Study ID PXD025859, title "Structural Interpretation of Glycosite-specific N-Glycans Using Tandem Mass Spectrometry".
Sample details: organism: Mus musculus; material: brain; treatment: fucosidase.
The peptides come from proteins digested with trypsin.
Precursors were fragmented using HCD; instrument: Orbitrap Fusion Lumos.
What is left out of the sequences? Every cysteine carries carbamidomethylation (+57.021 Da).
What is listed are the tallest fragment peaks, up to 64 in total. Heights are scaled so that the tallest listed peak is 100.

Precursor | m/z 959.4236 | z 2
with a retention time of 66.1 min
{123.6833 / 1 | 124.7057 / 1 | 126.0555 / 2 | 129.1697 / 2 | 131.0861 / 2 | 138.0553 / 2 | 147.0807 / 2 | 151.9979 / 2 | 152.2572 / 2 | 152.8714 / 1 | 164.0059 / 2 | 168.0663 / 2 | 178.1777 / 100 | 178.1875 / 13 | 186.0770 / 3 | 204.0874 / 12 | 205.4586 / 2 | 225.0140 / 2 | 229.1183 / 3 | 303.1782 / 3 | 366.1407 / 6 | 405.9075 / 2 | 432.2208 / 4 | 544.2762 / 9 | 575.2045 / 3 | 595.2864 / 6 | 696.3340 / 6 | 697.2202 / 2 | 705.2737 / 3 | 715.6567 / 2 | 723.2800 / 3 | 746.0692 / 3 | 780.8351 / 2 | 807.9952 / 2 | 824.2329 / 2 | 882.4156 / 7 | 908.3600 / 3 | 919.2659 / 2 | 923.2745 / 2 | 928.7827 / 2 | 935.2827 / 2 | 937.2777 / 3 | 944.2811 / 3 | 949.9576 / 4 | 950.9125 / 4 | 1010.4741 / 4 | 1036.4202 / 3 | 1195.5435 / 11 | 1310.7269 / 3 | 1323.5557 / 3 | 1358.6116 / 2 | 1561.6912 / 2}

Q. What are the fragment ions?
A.
* 229.12 = b2
* 303.18 = y2
* 432.22 = y3
* 595.29 = y4
* 696.33 = y5
* 705.27 = b6-H2O
* 723.28 = b6
* 780.84 = y12(2+)
* 882.42 = y6
* 908.36 = b8
* 950.91 = precursor-NH3(2+)
* 1010.47 = y7
* 1036.42 = b9
* 1195.54 = y9
* 1323.56 = b11
* 1358.61 = y10

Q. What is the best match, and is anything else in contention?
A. DLEDSYGQQWTYEQR
Probability: 0.99
Alternative assignments: -